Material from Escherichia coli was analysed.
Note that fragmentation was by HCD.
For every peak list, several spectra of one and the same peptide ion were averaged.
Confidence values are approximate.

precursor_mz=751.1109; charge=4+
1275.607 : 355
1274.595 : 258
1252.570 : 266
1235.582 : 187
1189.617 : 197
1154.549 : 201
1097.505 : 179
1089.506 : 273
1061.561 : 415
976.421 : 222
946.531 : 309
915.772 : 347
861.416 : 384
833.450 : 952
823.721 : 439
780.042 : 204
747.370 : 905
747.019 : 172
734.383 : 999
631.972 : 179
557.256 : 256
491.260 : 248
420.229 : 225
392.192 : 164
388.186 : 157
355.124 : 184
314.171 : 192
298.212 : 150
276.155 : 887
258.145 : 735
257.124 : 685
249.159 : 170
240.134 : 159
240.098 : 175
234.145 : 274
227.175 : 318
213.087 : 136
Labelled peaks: 276.155 -> y2; 631.972 -> y16^3+; 747.019 -> y19^3+; 780.042 -> y20^3+; 823.721 -> y21^3+; 861.416 -> y22^3+; 915.772 -> y23^3+; 257.124 -> b3; 258.145 -> y2-H2O; 240.098 -> b3-NH3; 1154.549 -> b20-H2O^2+; 213.087 -> int. PD
Possible identities:
- AGQYLMVVMDERDKRPFSMASTPDEK | 90%
Modified residues: none
Chemical formula: C128H205N35O42S3
Intensity explained: 36%
Bonds covered: 7 of 25
Taxon: Escherichia coli
Residues whose order the peaks leave open: A1-Q3, V8-D10, E11-D24, E25-K26